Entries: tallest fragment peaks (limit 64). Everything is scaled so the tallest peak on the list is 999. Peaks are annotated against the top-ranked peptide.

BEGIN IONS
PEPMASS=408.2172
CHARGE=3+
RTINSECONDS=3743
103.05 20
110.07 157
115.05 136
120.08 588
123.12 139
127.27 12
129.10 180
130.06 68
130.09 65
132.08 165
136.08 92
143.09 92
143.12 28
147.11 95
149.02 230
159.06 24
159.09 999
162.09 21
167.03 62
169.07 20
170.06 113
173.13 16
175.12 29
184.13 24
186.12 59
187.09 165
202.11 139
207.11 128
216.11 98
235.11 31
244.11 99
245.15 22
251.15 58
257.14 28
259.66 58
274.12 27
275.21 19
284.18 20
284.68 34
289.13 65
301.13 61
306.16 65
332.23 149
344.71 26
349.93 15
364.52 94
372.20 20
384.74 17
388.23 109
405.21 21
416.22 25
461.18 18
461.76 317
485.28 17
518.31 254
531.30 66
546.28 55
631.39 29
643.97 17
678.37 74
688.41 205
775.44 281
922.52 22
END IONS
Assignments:
147.11 y1+
275.21 y2+
332.23 y3+
518.31 y4+
259.66 y4++
631.39 y5+
688.41 y6+
344.71 y6++
775.44 y7+
388.23 y7++
922.52 y8+
461.76 y8++
115.05 b2+
301.13 b3+
129.10 y1-H2O+
130.09 y1-NH3+
251.15 y4-NH3++
546.28 y9-NH3++
186.12 GK internal
207.11 FS-CO internal
216.11 GW-CO internal
235.11 FS internal
244.11 GW internal
372.20 WGK internal
405.21 FSGL internal
120.08 F immonium
159.09 W immonium
Best candidate: GGWFSGLWGKK - very strong, 99%
Modified residues: none | Elemental formula: C60H83N15O13 | Calculated monoisotopic mass: 1221.6295 Da | Precursor error: +0.2 ppm | Species: Homo sapiens | Observed mass: 1221.630 Da

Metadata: The material is from Homo sapiens. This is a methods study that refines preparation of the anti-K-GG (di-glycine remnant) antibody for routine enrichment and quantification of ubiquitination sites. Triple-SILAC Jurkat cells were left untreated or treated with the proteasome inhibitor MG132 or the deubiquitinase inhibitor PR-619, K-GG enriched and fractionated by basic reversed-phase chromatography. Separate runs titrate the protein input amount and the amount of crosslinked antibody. For digestion, trypsin was used. Fragment ions were generated by HCD.